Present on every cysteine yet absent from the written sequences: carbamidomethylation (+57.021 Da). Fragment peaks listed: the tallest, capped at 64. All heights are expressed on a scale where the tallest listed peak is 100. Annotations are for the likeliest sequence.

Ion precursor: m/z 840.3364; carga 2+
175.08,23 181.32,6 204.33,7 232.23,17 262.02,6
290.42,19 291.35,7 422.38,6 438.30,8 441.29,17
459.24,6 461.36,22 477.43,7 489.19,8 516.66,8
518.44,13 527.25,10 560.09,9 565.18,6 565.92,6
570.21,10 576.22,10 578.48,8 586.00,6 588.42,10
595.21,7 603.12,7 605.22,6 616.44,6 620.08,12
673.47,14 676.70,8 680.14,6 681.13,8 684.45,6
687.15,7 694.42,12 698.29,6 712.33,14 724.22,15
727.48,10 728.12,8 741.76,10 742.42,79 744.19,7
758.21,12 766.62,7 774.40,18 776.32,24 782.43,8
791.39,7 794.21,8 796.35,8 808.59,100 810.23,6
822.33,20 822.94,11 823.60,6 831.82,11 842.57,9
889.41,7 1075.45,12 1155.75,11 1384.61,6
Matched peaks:
- y1 +R, 175.08
- y2 +G, 232.23
- y5 +GGD, 461.36
- y6 +D, 576.22
- y11, 889.41
- y13 +AD, 1075.45
- b5, 605.22
- b7 +AD, 791.39
- y8-NH3, 687.15
- b7-NH3, 774.40
Top hit: M(ox)RDADADAGGGADGGDGR
Assignment confidence: confident
Mods: oxidation on M1
Calculated monoisotopic mass: 1678.6601 Da
Explained intensity: 16%
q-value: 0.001
From protein: EKC/KEOPS complex subunit LAGE3 (LAGE3, Q14657)
Residues whose order the peaks leave open: M1-D5, A6-D7, A8-A12, G14-D16

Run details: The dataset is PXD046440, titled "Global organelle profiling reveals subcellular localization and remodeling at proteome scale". Species listed for the study: Homo sapiens and Human coronavirus OC43. Sample details: strain: HEK293; material: cells. Enzymatic digestion was performed using trypsin. These are HCD spectra acquired on Orbitrap Fusion Lumos. Fragment masses are of low resolution, good to about 0.5 m/z.